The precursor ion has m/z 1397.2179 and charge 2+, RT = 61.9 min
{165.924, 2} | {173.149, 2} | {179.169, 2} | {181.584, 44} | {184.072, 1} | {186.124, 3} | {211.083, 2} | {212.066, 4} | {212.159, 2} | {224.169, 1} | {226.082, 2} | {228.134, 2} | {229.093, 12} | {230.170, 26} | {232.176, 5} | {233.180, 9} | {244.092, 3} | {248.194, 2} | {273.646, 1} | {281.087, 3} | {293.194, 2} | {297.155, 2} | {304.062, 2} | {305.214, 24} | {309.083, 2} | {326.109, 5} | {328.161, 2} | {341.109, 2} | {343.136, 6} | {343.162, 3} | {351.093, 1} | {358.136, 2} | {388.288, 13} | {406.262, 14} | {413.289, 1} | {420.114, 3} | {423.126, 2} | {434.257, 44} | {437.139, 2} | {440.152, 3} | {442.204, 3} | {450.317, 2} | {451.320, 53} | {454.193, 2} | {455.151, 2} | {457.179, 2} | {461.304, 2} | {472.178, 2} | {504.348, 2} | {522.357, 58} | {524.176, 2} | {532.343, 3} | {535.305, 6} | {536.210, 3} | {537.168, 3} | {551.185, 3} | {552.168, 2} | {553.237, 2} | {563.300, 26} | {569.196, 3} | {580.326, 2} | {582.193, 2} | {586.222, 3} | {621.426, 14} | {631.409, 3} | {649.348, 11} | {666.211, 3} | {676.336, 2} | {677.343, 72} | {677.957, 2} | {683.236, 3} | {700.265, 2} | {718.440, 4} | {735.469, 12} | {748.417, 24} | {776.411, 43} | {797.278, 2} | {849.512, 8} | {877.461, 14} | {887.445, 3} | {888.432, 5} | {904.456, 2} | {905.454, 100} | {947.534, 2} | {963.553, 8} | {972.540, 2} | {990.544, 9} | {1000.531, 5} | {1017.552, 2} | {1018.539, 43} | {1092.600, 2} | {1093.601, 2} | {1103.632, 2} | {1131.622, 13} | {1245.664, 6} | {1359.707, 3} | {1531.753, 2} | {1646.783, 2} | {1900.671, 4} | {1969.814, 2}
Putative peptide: (+304.21)-EENVEIINNNNNENNNVAK(+304.21)
Confidence: confident
PTMs: a TMTpro tag on the N-terminus and a TMTpro tag on K19
Calculated monoisotopic mass: 2792.4186 Da
Mass error: +0.9 ppm
Explained intensity: 76%
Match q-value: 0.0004
Source protein: Uncharacterized protein (PF3D7_0706500, C0H4L6)
Organism: Plasmodium falciparum
Order not fixed by the main ion series: none
Peak annotations:
ion	m/z
EN-H2O internal	226.08
IN internal	228.13
NN internal	229.09
EN internal	244.09
cleaved tag	305.21
NNV internal	328.16
NNN internal	343.14
ENV internal	343.16
NNE internal	358.14
a(1)	406.26
b(1)	434.26
NNNV internal	442.20
y(1)	451.32
NNNN internal	457.18
NNNE internal	472.18
y(2)-H2O	504.35
y(2)	522.36
a(2)	535.31
b(2)	563.30
y(3)	621.43
a(3)	649.35
b(3)	677.34
y(4)-NH3	718.44
y(4)	735.47
a(4)	748.42
b(4)	776.41
y(5)	849.51
a(5)	877.46
b(5)-H2O	887.45
b(5)-NH3	888.43
b(5)	905.45
y(6)	963.55
a(6)	990.54
b(6)-H2O	1000.53
b(6)	1018.54
y(7)	1092.60
y(7) isotope	1093.60
a(7)	1103.63
b(7)	1131.62
b(8)	1245.66
b(9)	1359.71
y(11)-NH3	1531.75

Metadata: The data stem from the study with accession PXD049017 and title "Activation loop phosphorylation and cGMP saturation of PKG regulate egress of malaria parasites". Source organism: Plasmodium falciparum 3D7. Recorded for this sample: strain: 3D7; material: schizonts; treatment: compound 2 for 2 h then washout for 15 min; extract: phosphopeptides (SMOAC TiO2 and Fe-NTA), high pH reversed-phase fraction; tmt mix: PKG-GFP control, pkg T695A and pkg T695E lines (rapamycin treated), 3 biological x 2 technical replicates; fraction: 4. Protein cleavage by trypsin. Instrument: Orbitrap Eclipse; fragmentation: HCD.